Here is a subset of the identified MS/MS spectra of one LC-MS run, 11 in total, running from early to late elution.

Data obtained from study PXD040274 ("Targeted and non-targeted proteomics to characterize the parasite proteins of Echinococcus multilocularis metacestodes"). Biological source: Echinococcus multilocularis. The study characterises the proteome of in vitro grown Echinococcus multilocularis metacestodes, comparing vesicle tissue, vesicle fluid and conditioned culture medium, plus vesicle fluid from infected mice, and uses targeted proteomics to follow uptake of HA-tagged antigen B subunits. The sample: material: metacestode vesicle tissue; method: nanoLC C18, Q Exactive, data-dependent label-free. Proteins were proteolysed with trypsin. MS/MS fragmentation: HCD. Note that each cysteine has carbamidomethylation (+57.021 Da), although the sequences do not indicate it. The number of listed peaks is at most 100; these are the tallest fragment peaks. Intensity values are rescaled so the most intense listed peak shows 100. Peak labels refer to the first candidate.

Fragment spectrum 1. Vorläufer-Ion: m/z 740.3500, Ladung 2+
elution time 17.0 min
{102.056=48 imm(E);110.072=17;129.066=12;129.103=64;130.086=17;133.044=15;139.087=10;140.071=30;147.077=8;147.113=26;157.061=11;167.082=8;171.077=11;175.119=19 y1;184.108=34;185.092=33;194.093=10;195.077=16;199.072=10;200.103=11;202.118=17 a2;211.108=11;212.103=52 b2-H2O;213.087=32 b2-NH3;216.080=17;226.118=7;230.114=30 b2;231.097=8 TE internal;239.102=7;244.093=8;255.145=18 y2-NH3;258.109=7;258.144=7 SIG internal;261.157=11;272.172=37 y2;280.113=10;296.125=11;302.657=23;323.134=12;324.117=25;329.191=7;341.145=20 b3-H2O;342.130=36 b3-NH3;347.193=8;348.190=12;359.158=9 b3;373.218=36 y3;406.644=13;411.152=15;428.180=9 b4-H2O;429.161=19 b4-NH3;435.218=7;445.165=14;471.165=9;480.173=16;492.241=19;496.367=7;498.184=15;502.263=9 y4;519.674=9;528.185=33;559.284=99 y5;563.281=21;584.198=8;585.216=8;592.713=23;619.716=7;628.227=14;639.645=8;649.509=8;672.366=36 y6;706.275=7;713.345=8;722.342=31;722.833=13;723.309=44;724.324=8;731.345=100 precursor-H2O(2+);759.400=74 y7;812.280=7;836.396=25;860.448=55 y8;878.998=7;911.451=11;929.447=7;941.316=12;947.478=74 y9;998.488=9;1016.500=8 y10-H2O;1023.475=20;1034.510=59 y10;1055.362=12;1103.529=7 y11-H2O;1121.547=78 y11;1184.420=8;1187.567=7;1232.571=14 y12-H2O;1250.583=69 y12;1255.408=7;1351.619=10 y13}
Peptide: QTESSSTSIGETPR
Estimated confidence: 0.99
Not ruled out: none
Modified residues: none
Error: +0.4 ppm
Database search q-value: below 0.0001
From protein: Adhesion regulating molecule 1 (A0A068Y5M1)

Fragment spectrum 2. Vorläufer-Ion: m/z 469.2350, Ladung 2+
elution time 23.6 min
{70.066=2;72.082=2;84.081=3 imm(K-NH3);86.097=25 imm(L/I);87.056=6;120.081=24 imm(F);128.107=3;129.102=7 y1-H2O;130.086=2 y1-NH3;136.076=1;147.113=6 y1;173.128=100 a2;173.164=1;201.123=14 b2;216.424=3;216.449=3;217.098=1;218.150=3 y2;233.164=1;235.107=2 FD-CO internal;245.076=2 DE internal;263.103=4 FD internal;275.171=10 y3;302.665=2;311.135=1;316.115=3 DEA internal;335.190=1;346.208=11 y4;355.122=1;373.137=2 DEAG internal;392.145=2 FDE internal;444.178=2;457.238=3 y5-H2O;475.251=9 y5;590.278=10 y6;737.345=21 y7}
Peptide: SLFDEAGAK
Estimated confidence: 0.99
Not ruled out: none
Modified residues: none
Error: +0.2 ppm
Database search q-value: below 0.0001
From protein: Phosphoglycerate kinase (EmuJ_001043100, A0A068YDR2)

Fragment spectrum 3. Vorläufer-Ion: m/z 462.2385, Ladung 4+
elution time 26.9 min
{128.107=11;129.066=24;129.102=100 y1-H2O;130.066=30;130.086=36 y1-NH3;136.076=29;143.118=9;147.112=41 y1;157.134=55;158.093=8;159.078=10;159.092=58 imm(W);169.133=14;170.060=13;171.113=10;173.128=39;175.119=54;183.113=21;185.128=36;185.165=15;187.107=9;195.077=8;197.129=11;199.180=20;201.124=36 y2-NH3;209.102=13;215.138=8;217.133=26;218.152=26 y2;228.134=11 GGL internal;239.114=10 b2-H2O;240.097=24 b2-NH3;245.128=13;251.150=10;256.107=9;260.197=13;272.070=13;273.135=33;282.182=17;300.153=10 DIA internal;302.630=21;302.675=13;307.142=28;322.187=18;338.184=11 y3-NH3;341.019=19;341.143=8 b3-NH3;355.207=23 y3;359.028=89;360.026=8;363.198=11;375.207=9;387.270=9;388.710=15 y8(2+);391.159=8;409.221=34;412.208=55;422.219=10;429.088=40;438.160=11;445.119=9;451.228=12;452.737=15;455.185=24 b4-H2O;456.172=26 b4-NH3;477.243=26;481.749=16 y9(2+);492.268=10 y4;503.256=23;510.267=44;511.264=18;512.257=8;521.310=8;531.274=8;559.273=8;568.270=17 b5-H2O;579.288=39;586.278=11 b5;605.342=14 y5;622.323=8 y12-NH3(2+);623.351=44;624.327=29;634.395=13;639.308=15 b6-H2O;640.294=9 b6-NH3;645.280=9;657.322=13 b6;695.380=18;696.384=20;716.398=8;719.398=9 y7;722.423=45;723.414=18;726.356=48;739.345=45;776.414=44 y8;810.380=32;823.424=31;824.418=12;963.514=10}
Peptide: QQTDIAINWGGGLHHAK
Estimated confidence: 0.99
Not ruled out: none
Modified residues: none
Error: -1.8 ppm
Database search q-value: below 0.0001

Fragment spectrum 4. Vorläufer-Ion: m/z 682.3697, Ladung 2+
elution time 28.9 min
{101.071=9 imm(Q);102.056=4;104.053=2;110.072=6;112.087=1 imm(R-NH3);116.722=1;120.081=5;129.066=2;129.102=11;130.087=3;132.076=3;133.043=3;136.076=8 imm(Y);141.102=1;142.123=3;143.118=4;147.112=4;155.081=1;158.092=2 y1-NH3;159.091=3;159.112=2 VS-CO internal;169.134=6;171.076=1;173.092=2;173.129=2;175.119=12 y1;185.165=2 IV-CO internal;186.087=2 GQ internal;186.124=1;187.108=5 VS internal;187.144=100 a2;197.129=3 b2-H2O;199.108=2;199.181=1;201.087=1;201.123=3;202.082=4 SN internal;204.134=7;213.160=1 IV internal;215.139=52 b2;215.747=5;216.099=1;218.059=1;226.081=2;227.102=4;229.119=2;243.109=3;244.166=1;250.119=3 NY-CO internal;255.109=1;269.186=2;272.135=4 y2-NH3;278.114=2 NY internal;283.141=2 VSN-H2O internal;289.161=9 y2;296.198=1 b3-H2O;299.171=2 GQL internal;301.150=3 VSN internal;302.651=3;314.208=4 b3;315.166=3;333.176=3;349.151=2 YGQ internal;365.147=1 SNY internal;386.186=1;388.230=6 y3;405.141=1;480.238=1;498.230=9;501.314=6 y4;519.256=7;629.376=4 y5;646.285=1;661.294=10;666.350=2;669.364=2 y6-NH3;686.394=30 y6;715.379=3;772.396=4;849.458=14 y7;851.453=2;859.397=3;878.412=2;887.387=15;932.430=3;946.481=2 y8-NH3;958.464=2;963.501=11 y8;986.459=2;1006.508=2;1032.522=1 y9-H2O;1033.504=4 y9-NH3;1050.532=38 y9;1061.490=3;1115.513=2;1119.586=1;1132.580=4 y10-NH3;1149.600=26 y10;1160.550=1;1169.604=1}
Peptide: TIVSNYGQLVNR
Estimated confidence: 0.99
Not ruled out: none
Modified residues: none
Error: -0.5 ppm
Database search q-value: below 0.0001
From protein: Glucose-6-phosphate 1-dehydrogenase (EmuJ_000126400, A0A087VYS9)

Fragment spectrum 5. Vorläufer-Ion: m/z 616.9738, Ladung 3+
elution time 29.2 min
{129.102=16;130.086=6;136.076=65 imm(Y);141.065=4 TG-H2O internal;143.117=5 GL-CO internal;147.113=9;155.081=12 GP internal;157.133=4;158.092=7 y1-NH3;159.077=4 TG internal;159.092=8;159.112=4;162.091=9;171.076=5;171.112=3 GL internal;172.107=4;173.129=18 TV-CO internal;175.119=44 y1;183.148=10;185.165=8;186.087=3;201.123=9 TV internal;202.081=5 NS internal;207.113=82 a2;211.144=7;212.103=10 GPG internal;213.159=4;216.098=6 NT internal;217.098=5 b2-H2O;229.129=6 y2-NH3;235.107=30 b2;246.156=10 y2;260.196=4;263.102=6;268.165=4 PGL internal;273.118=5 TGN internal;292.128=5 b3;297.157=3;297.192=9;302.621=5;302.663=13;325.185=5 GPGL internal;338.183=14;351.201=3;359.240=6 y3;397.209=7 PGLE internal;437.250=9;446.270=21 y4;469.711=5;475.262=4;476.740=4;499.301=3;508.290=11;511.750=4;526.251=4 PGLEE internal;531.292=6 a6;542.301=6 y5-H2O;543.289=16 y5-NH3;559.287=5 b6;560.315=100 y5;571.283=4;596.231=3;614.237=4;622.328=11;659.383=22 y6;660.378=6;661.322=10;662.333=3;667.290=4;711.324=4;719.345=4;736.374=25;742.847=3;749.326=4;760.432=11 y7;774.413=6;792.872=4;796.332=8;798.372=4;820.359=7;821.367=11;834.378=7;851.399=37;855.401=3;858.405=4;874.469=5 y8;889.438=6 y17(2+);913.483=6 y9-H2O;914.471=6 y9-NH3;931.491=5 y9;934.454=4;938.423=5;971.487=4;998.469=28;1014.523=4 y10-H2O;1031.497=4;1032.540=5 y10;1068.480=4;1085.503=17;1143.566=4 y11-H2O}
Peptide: AYGPGLEETGNTVNSIAR
Estimated confidence: 0.99
Not ruled out: none
Modified residues: none
Error: -1.0 ppm
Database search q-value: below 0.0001
From protein: Filamin (EmuJ_000859700, A0A068YFL8)
Probably co-isolated: FSFDNNAVYR/2 at m/z 616.79, with y2 338.183, y3 437.250, y4 508.290, y5 622.328, y6 736.374, y7 851.399, y8 998.469, y9 1085.503

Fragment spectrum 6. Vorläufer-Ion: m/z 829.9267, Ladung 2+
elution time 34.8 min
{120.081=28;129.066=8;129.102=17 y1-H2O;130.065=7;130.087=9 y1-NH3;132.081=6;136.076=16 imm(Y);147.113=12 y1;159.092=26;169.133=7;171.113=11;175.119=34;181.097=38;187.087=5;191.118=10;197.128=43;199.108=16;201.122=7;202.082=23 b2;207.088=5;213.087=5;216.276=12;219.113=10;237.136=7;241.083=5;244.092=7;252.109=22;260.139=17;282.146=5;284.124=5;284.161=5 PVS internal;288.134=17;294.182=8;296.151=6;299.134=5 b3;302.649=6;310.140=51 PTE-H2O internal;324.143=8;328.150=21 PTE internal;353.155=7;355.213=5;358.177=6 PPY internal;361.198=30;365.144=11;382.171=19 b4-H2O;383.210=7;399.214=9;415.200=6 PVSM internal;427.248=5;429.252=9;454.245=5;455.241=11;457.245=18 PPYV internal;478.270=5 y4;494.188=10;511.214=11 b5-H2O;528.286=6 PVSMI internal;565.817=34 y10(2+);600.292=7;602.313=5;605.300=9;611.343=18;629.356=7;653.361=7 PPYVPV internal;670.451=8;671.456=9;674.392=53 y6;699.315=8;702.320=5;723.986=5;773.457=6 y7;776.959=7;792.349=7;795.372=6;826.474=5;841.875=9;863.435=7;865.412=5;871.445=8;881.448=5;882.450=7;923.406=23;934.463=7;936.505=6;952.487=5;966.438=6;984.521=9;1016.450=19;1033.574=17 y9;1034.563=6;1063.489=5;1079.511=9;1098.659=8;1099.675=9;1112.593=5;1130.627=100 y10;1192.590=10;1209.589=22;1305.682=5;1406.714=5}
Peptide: SNPTEPPYVPVSMIK
Estimated confidence: 0.99
Not ruled out: none
Modified residues: none
Error: +0.2 ppm
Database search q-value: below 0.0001
From protein: Inner nuclear membrane protein man1 (EmuJ_001188000, A0A068XUB9)

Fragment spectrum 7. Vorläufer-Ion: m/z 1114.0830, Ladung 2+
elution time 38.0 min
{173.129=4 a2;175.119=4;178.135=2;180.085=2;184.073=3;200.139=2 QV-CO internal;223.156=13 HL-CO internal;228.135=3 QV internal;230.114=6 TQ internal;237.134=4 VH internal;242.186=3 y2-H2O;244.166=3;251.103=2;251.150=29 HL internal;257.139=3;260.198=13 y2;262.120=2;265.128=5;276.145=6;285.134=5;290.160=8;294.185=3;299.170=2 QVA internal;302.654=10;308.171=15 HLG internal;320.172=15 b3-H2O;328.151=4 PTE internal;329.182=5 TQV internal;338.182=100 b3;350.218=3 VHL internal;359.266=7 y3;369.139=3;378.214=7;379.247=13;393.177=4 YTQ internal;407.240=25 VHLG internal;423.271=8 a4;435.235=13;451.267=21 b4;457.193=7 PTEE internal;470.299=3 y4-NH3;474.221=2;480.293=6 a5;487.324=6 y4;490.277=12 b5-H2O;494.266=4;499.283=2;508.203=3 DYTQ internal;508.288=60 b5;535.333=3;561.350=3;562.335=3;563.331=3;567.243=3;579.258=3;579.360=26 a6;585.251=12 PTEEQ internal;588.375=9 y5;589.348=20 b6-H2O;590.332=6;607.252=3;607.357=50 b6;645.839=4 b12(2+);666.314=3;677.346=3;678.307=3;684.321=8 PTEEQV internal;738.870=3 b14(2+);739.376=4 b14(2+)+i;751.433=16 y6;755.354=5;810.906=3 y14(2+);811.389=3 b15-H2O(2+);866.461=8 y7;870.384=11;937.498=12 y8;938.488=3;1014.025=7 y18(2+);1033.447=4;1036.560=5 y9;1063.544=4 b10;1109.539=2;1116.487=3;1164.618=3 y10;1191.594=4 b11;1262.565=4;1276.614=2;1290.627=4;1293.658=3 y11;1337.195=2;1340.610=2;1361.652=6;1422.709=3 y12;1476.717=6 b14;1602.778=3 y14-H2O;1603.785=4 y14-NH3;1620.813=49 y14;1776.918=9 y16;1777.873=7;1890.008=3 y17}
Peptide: TVHLGVPTEEQVADYTQVLK
Estimated confidence: 0.99
Not ruled out: none
Modified residues: none
Error: -0.8 ppm
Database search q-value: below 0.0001
From protein: Xaa pro aminopeptidase (EmuJ_000864100, A0A068YFP8)

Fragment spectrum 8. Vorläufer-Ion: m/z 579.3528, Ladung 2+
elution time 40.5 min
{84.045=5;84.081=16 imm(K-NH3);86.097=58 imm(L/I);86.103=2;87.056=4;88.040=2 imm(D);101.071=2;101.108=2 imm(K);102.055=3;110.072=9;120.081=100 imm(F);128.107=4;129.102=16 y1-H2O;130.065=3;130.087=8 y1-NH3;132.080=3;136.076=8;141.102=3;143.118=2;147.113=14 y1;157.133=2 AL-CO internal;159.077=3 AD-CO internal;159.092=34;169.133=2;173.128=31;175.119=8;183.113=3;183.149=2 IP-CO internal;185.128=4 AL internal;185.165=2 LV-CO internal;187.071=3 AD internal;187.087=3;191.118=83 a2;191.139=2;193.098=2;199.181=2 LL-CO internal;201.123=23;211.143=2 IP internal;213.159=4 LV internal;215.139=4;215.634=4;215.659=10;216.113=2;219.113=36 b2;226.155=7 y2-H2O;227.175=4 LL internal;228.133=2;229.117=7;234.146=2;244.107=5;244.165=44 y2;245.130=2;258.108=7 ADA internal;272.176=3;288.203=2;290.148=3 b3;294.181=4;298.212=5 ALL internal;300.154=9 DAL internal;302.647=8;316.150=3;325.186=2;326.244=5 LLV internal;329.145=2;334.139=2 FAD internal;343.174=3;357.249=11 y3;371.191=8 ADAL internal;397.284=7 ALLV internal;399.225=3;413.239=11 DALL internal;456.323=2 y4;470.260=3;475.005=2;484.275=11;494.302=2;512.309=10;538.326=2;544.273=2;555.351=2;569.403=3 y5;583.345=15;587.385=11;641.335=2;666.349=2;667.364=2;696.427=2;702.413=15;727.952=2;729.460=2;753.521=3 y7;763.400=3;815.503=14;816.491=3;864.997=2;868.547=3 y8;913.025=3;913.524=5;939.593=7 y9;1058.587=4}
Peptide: AFADALLVIPK
Estimated confidence: 0.99
Not ruled out: none
Modified residues: none
Error: +4.7 ppm
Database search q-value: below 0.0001
From protein: T complex protein 1 subunit zeta (EmuJ_000140900, A0A077RCZ4)

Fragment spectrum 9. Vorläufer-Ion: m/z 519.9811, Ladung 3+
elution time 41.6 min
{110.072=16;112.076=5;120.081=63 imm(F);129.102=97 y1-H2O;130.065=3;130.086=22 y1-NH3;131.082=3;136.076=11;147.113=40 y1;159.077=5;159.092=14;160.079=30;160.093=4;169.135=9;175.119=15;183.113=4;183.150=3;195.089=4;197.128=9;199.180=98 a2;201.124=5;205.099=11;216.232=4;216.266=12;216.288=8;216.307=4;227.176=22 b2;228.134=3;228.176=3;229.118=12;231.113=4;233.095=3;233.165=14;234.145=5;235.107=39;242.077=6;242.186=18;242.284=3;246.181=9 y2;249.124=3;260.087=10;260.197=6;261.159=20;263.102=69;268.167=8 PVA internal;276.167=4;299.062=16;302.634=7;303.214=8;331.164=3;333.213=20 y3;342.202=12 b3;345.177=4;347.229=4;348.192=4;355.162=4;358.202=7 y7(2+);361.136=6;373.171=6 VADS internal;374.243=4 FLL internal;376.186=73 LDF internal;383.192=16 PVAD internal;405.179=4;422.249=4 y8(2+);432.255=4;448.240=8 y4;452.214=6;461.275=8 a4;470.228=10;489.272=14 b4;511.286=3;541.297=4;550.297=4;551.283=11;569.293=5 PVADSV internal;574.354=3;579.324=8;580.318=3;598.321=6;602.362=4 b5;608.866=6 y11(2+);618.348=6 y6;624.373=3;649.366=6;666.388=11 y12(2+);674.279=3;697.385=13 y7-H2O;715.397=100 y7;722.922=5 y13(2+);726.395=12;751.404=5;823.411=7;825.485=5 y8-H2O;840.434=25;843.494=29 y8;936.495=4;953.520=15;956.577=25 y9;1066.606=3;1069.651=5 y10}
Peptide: LLDFLLKPVADSVK
Estimated confidence: 0.99
Not ruled out: none
Modified residues: none
Error: +2.4 ppm
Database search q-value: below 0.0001
From protein: DNA binding SAP (EmuJ_001158900, A0A068YGR5)

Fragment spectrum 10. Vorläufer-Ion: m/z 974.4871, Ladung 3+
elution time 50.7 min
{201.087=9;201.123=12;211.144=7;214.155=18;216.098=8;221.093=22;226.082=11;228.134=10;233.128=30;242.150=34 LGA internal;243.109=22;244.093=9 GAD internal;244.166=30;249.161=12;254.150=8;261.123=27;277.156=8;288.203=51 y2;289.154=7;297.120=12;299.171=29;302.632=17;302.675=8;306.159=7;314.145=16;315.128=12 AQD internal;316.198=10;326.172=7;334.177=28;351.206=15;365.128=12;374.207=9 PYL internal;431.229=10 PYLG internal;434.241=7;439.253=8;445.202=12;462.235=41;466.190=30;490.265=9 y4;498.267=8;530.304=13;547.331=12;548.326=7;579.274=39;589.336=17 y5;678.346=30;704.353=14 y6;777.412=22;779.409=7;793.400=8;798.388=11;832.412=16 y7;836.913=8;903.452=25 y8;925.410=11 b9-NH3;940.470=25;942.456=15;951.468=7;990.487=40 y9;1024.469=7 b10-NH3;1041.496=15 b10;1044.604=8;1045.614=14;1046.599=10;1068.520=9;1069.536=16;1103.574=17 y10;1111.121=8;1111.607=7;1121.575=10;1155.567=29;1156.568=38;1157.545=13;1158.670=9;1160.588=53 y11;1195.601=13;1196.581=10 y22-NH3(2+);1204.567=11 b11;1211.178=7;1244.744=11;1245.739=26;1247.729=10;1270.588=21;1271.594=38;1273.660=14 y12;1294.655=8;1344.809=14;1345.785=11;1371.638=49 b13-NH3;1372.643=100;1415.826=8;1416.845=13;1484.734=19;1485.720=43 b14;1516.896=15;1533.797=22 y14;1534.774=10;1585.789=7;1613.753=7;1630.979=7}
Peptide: VADNLGADWVYLAPYLGLSAQDVSDIR
Estimated confidence: 0.90
Not ruled out: none
Modified residues: none
Error: -7.3 ppm
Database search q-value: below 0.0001
From protein: Ankyrin (A0A068Y9K1)
Probably co-isolated: YGIQITDSQYVVLCMR/2 at m/z 973.48, with b2 221.093, y2 306.159, b3 334.177, b4 462.235, y3 466.190, y4 579.274, y5 678.346, y6 777.412, y7 940.470, y9 1155.567, y10 1270.588

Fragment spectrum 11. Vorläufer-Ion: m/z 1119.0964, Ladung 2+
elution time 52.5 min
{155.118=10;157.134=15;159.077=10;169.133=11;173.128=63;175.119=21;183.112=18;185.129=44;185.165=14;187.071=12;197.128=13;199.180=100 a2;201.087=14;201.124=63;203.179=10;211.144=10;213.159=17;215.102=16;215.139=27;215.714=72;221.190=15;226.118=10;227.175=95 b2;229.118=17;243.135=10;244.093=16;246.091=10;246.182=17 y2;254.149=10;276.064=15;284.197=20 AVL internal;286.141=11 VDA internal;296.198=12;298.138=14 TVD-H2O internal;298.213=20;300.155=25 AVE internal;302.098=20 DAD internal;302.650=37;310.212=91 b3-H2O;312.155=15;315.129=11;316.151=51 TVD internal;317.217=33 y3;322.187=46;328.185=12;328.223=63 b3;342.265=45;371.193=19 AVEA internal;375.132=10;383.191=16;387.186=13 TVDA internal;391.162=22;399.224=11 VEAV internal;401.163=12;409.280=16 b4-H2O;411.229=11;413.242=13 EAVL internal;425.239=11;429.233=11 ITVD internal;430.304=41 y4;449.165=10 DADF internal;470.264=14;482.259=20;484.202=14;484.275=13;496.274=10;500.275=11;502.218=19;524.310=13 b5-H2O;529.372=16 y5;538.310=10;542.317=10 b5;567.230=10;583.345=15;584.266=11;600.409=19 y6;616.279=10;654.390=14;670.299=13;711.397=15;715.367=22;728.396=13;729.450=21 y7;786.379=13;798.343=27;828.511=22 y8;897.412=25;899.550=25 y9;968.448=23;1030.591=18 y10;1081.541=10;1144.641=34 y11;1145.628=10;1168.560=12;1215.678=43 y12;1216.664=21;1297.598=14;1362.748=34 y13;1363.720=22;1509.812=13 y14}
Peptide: LITVDADFFANMAVEAVLAVK
Estimated confidence: 0.99
Not ruled out: none
Modified residues: none
Error: -1.4 ppm
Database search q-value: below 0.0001
From protein: T-complex protein 1 subunit alpha (EmuJ_000826700, A0A068YEM2)
Probably co-isolated: NKMDLIDLEDETIDAEVLESLAVTMEDFR/3 at m/z 1118.87, with y1 175.119, y2 322.187, y6 798.343, y7 897.412, y8 968.448, y9 1081.541, y10 1168.560